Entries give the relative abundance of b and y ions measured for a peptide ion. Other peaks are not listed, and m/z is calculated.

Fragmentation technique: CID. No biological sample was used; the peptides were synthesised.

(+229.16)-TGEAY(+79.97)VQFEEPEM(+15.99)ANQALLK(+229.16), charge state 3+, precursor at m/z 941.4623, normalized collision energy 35
productMz=331.218 int=10 assignment=b(1)+
productMz=376.276 int=350 assignment=y(1)+
productMz=458.295 int=10 assignment=y(6)++
productMz=489.360 int=310 assignment=y(2)+
productMz=493.813 int=10 assignment=y(7)++
productMz=517.282 int=10 assignment=b(3)+
productMz=567.331 int=20 assignment=y(8)++
productMz=588.319 int=30 assignment=b(4)+
productMz=602.444 int=210 assignment=y(3)+
productMz=673.481 int=230 assignment=y(4)+
productMz=680.379 int=999 assignment=y(10)++
productMz=744.900 int=230 assignment=y(11)++
productMz=801.540 int=100 assignment=y(5)+
productMz=809.421 int=80 assignment=y(12)++
productMz=831.349 int=90 assignment=b(5)+
productMz=882.956 int=130 assignment=y(13)++
productMz=915.582 int=310 assignment=y(6)+
productMz=930.417 int=170 assignment=b(6)+
productMz=986.620 int=120 assignment=y(7)+
productMz=996.519 int=20 assignment=y(15)++
productMz=1058.476 int=250 assignment=b(7)+
productMz=1133.655 int=30 assignment=y(8)+
productMz=1153.552 int=10 assignment=y(17)++
productMz=1205.544 int=140 assignment=b(8)+
productMz=1262.698 int=20 assignment=y(9)+
productMz=1334.587 int=260 assignment=b(9)+
productMz=1359.750 int=110 assignment=y(10)+
productMz=1463.629 int=609 assignment=b(10)+
productMz=1488.793 int=20 assignment=y(11)+
productMz=1689.725 int=20 assignment=b(12)+

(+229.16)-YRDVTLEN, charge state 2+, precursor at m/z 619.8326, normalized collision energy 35
productMz=262.103 int=10 assignment=y(2)+
productMz=375.187 int=20 assignment=y(3)+
productMz=382.219 int=20 assignment=b(4)++
productMz=393.234 int=10 assignment=b(1)+
productMz=423.719 int=20 assignment=y(7)++
productMz=432.742 int=60 assignment=b(5)++
productMz=476.235 int=50 assignment=y(4)+
productMz=489.285 int=150 assignment=b(6)++
productMz=549.335 int=20 assignment=b(2)+
productMz=553.806 int=999 assignment=b(7)++
productMz=575.304 int=210 assignment=y(5)+
productMz=664.362 int=240 assignment=b(3)+
productMz=763.430 int=20 assignment=b(4)+
productMz=846.432 int=30 assignment=y(7)+
productMz=864.478 int=30 assignment=b(5)+
productMz=977.562 int=50 assignment=b(6)+
productMz=1106.604 int=50 assignment=b(7)+

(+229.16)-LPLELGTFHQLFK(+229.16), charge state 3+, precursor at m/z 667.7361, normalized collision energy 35
productMz=262.176 int=10 assignment=y(2)++
productMz=343.254 int=180 assignment=b(1)+
productMz=376.276 int=240 assignment=y(1)+
productMz=451.276 int=290 assignment=y(5)++
productMz=523.344 int=769 assignment=y(2)+
productMz=524.811 int=190 assignment=y(6)++
productMz=553.391 int=30 assignment=b(3)+
productMz=575.335 int=20 assignment=y(7)++
productMz=603.845 int=60 assignment=y(8)++
productMz=619.361 int=539 assignment=b(9)++
productMz=636.428 int=739 assignment=y(3)+
productMz=660.387 int=100 assignment=y(9)++
productMz=682.434 int=230 assignment=b(4)+
productMz=683.390 int=999 assignment=b(10)++
productMz=724.909 int=20 assignment=y(10)++
productMz=739.932 int=649 assignment=b(11)++
productMz=764.487 int=509 assignment=y(4)+
productMz=795.518 int=70 assignment=b(5)+
productMz=813.466 int=90 assignment=b(12)++
productMz=829.977 int=549 assignment=y(12)++
productMz=852.539 int=60 assignment=b(6)+
productMz=901.546 int=140 assignment=y(5)+
productMz=953.587 int=120 assignment=b(7)+
productMz=1048.614 int=20 assignment=y(6)+
productMz=1100.655 int=290 assignment=b(8)+
productMz=1237.714 int=50 assignment=b(9)+

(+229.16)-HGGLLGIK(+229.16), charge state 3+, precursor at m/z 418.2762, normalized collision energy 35
productMz=245.184 int=60 assignment=y(2)++
productMz=273.694 int=30 assignment=y(3)++
productMz=297.682 int=330 assignment=b(4)++
productMz=330.236 int=160 assignment=y(4)++
productMz=354.224 int=999 assignment=b(5)++
productMz=367.229 int=20 assignment=b(1)+
productMz=376.276 int=909 assignment=y(1)+
productMz=382.734 int=969 assignment=b(6)++
productMz=439.276 int=480 assignment=b(7)++
productMz=481.272 int=30 assignment=b(3)+
productMz=489.360 int=260 assignment=y(2)+
productMz=546.381 int=909 assignment=y(3)+
productMz=594.356 int=430 assignment=b(4)+
productMz=659.465 int=40 assignment=y(4)+
productMz=707.440 int=70 assignment=b(5)+
productMz=764.462 int=120 assignment=b(6)+

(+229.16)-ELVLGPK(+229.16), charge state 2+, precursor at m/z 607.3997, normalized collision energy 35
productMz=322.221 int=22 assignment=y(4)++
productMz=359.213 int=337 assignment=b(1)+
productMz=376.276 int=326 assignment=y(1)+
productMz=428.297 int=22 assignment=y(6)++
productMz=472.297 int=369 assignment=b(2)+
productMz=473.328 int=413 assignment=y(2)+
productMz=530.350 int=695 assignment=y(3)+
productMz=571.365 int=999 assignment=b(3)+
productMz=643.434 int=586 assignment=y(4)+
productMz=684.449 int=543 assignment=b(4)+
productMz=741.471 int=228 assignment=b(5)+
productMz=742.502 int=315 assignment=y(5)+
productMz=838.524 int=54 assignment=b(6)+
productMz=855.586 int=228 assignment=y(6)+

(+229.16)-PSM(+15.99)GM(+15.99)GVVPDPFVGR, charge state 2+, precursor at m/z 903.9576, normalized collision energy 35
productMz=575.330 int=999 assignment=y(5)+
productMz=787.410 int=40 assignment=y(7)+
productMz=886.478 int=30 assignment=y(8)+
productMz=921.437 int=20 assignment=b(7)+
productMz=1020.506 int=60 assignment=b(8)+
productMz=1232.585 int=480 assignment=b(10)+

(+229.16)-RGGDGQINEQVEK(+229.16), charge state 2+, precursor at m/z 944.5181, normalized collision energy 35
productMz=376.276 int=100 assignment=y(1)+
productMz=386.271 int=20 assignment=b(1)+
productMz=500.314 int=50 assignment=b(3)+
productMz=505.318 int=100 assignment=y(2)+
productMz=544.811 int=10 assignment=y(7)++
productMz=578.799 int=30 assignment=b(9)++
productMz=604.387 int=50 assignment=y(3)+
productMz=615.341 int=999 assignment=b(4)+
productMz=732.445 int=130 assignment=y(4)+
productMz=756.884 int=70 assignment=b(12)++
productMz=800.421 int=20 assignment=b(6)+
productMz=861.488 int=80 assignment=y(5)+
productMz=913.505 int=130 assignment=b(7)+
productMz=975.531 int=50 assignment=y(6)+
productMz=1027.548 int=80 assignment=b(8)+
productMz=1088.615 int=30 assignment=y(7)+
productMz=1156.591 int=160 assignment=b(9)+
productMz=1273.695 int=959 assignment=y(9)+
productMz=1284.649 int=40 assignment=b(10)+
productMz=1383.718 int=80 assignment=b(11)+
productMz=1388.722 int=10 assignment=y(10)+
productMz=1502.765 int=70 assignment=y(12)+
productMz=1512.760 int=150 assignment=b(12)+

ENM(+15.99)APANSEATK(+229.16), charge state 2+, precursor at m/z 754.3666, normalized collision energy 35
productMz=244.093 int=20 assignment=b(2)+
productMz=376.276 int=140 assignment=y(1)+
productMz=391.128 int=50 assignment=b(3)+
productMz=462.165 int=100 assignment=b(4)+
productMz=477.323 int=140 assignment=y(2)+
productMz=523.788 int=340 assignment=y(8)++
productMz=548.361 int=170 assignment=y(3)+
productMz=559.218 int=100 assignment=b(5)+
productMz=630.255 int=10 assignment=b(6)+
productMz=632.824 int=110 assignment=y(10)++
productMz=677.403 int=110 assignment=y(4)+
productMz=689.845 int=30 assignment=y(11)++
productMz=764.435 int=200 assignment=y(5)+
productMz=831.330 int=20 assignment=b(8)+
productMz=878.478 int=110 assignment=y(6)+
productMz=949.515 int=70 assignment=y(7)+
productMz=960.373 int=30 assignment=b(9)+
productMz=1031.410 int=30 assignment=b(10)+
productMz=1046.568 int=999 assignment=y(8)+
productMz=1117.605 int=110 assignment=y(9)+
productMz=1132.458 int=50 assignment=b(11)+

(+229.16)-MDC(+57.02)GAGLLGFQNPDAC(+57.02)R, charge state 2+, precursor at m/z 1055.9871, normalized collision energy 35
productMz=335.150 int=30 assignment=y(2)+
productMz=361.211 int=100 assignment=b(1)+
productMz=406.187 int=689 assignment=y(3)+
productMz=476.238 int=779 assignment=b(2)+
productMz=504.222 int=30 assignment=y(8)++
productMz=521.214 int=30 assignment=y(4)+
productMz=589.275 int=30 assignment=y(10)++
productMz=618.266 int=340 assignment=y(5)+
productMz=636.268 int=140 assignment=b(3)+
productMz=693.290 int=200 assignment=b(4)+
productMz=732.309 int=210 assignment=y(6)+
productMz=764.327 int=320 assignment=b(5)+
productMz=821.348 int=490 assignment=b(6)+
productMz=860.368 int=140 assignment=y(7)+
productMz=875.885 int=10 assignment=y(16)++
productMz=934.432 int=999 assignment=b(7)+
productMz=1007.436 int=180 assignment=y(8)+
productMz=1064.458 int=470 assignment=y(9)+
productMz=1104.538 int=300 assignment=b(9)+
productMz=1177.542 int=490 assignment=y(10)+
productMz=1251.606 int=250 assignment=b(10)+
productMz=1290.626 int=130 assignment=y(11)+
productMz=1347.647 int=420 assignment=y(12)+
productMz=1379.665 int=290 assignment=b(11)+
productMz=1418.685 int=110 assignment=y(13)+
productMz=1475.706 int=210 assignment=y(14)+
productMz=1493.708 int=460 assignment=b(12)+
productMz=1590.761 int=30 assignment=b(13)+
productMz=1635.737 int=669 assignment=y(15)+
productMz=1705.788 int=539 assignment=b(14)+
productMz=1750.764 int=180 assignment=y(16)+
productMz=1776.825 int=40 assignment=b(15)+
productMz=1936.855 int=70 assignment=b(16)+

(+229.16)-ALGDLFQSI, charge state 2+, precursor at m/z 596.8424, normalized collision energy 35
productMz=219.134 int=323 assignment=y(2)+
productMz=301.207 int=29 assignment=b(1)+
productMz=347.193 int=176 assignment=y(3)+
productMz=414.291 int=59 assignment=b(2)+
productMz=494.261 int=147 assignment=y(4)+
productMz=586.340 int=59 assignment=b(4)+
productMz=699.424 int=382 assignment=b(5)+
productMz=846.492 int=500 assignment=b(6)+
productMz=892.477 int=29 assignment=y(8)+
productMz=974.551 int=999 assignment=b(7)+
productMz=1061.583 int=29 assignment=b(8)+

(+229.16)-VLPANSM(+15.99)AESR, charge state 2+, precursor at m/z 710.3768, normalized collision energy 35
productMz=262.151 int=200 assignment=y(2)+
productMz=329.239 int=599 assignment=b(1)+
productMz=442.323 int=999 assignment=b(2)+
productMz=978.431 int=999 assignment=y(9)+
productMz=1091.515 int=400 assignment=y(10)+
productMz=1158.603 int=400 assignment=b(9)+

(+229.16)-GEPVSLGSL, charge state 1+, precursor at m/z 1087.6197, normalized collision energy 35
productMz=389.239 int=10 assignment=y(4)+
productMz=416.234 int=769 assignment=b(2)+
productMz=476.271 int=20 assignment=y(5)+
productMz=513.287 int=180 assignment=b(3)+
productMz=612.355 int=749 assignment=b(4)+
productMz=672.393 int=300 assignment=y(7)+
productMz=699.387 int=879 assignment=b(5)+
productMz=801.435 int=20 assignment=y(8)+
productMz=812.472 int=999 assignment=b(6)+
productMz=869.493 int=719 assignment=b(7)+
productMz=956.525 int=809 assignment=b(8)+

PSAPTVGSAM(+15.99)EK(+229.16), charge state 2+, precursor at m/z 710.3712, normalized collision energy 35
productMz=256.129 int=20 assignment=b(3)+
productMz=376.276 int=100 assignment=y(1)+
productMz=454.230 int=20 assignment=b(5)+
productMz=483.760 int=50 assignment=y(7)++
productMz=505.318 int=70 assignment=y(2)+
productMz=534.284 int=20 assignment=y(8)++
productMz=553.298 int=130 assignment=b(6)+
productMz=582.810 int=999 assignment=y(9)++
productMz=610.320 int=30 assignment=b(7)+
productMz=618.329 int=330 assignment=y(10)++
productMz=652.354 int=120 assignment=y(3)+
productMz=661.845 int=40 assignment=y(11)++
productMz=697.352 int=10 assignment=b(8)+
productMz=723.391 int=70 assignment=y(4)+
productMz=768.389 int=20 assignment=b(9)+
productMz=810.423 int=120 assignment=y(5)+
productMz=867.444 int=639 assignment=y(6)+
productMz=915.424 int=10 assignment=b(10)+
productMz=966.513 int=80 assignment=y(7)+
productMz=1044.467 int=30 assignment=b(11)+
productMz=1067.560 int=30 assignment=y(8)+
productMz=1164.613 int=120 assignment=y(9)+

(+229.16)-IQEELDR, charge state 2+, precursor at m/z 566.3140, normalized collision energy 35
productMz=175.119 int=280 assignment=y(1)+
productMz=290.146 int=30 assignment=y(2)+
productMz=343.254 int=150 assignment=b(1)+
productMz=403.230 int=250 assignment=y(3)+
productMz=471.313 int=150 assignment=b(2)+
productMz=532.273 int=270 assignment=y(4)+
productMz=600.355 int=300 assignment=b(3)+
productMz=661.315 int=50 assignment=y(5)+
productMz=729.398 int=529 assignment=b(4)+
productMz=789.374 int=170 assignment=y(6)+
productMz=842.482 int=210 assignment=b(5)+
productMz=957.509 int=999 assignment=b(6)+